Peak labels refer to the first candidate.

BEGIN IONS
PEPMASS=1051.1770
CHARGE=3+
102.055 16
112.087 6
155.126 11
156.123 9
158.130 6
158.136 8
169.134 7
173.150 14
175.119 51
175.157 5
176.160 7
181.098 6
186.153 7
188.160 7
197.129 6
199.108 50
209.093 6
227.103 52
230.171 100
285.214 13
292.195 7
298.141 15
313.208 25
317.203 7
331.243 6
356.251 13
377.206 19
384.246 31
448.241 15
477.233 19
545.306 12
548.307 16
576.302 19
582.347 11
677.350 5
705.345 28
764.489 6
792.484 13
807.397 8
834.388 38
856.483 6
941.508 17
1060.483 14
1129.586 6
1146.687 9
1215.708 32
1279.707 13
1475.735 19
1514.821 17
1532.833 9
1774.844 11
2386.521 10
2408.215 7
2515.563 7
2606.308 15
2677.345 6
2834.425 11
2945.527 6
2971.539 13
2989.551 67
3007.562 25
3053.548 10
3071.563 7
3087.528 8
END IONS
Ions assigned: 175.12 y1 +R, 941.51 y8, 1129.59 y10 +ST, 1475.74 y14, 1774.84 y17 +PSD, 377.21 b1 +(tmt)-M(ox), 448.24 b2 +A, 856.48 b6, 2408.22 y23-H3PO4, 2606.31 y25-H3PO4, 2677.35 y26-H3PO4, 384.25 b2-CH4SO, 582.35 b4-CH4SO, 792.48 b6-CH4SO, 1146.69 b9-CH4SO, 1279.71 b10-H3PO4, 102.06 imm(E), 112.09 imm(R-NH3), 230.17 cleaved tag
Suggested sequence: (tmt)-M(ox)APTPIPTRS(ph)PSDSSTASTPVAEQIER
P(correct): 0.70
Close rivals: (tmt)-M(ox)APTPIPT(ph)RSPSDSSTASTPVAEQIER [0.10]; (tmt)-M(ox)APT(ph)PIPTRSPSDSSTASTPVAEQIER [0.10]
Too few site-determining ions to place the modification firmly.
From protein: Drebrin (DBN1, Q16643)

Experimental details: The sample analysed here came from Homo sapiens. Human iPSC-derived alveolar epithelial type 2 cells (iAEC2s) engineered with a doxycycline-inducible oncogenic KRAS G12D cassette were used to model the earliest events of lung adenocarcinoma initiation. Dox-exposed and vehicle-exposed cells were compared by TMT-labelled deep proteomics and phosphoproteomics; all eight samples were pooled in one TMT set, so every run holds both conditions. Sample details: strain: iPSC line with NKX2-1 GFP and SFTPC tdTomato reporters; material: iPSC-derived alveolar epithelial type 2 cells; genotype: doxycycline-inducible KRAS G12D in AAVS1; extract: phosphopeptide enrichment; tmt mix: doxycycline vs vehicle. Peptides were produced with trypsin as the protease. Instrument = Q Exactive HF-X. These are deconvoluted peaks, so an ion of higher charge, the precursor included, can appear at its 1+ m/z.